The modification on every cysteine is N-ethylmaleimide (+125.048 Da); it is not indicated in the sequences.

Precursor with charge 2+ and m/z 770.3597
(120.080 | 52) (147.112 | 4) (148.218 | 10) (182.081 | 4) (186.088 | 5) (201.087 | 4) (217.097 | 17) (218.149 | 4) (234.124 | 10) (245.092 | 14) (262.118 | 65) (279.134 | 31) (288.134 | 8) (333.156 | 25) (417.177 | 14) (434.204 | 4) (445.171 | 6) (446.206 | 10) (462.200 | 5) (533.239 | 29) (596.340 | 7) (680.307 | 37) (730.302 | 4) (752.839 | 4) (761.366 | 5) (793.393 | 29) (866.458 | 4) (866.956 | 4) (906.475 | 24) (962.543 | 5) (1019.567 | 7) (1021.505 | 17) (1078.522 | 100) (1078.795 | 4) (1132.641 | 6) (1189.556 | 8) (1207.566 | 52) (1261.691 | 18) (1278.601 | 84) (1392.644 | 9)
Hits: {"FNAEGDLLFSCAK": "99%"}
Modified residues: only the fixed ones
Elemental formula: C69H102N16O22S
Monoisotopic mass: 1538.7075 Da
Precursor mass error: -1.7 ppm
Intensity explained: 80%
Bond coverage: 12 of 12
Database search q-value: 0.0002
Fragment ions:
  120.080 immonium F
  147.112 y1
  186.088 int NA
  201.087 int AE
  218.149 y2
  234.124 a2
  245.092 b2-NH3
  262.118 b2
  333.156 b3
  434.204 a4
  445.171 b4-NH3
  446.206 y3
  462.200 b4
  533.239 y4
  680.307 y5
  730.302 b7-NH3
  793.393 y6
  906.475 y7
  1021.505 y8
  1078.522 y9
  1189.556 y10-H2O
  1207.566 y10
  1278.601 y11
  1392.644 y12

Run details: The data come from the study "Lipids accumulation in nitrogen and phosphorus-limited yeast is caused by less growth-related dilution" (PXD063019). Species listed for the study: Yarrowia lipolytica and Rhodotorula toruloides. Sample details: strain: IFO0880; material: cells; method: label-free data-dependent acquisition, Orbitrap Fusion Lumos. The peptides come from proteins digested with trypsin. Fragmentation mode: HCD.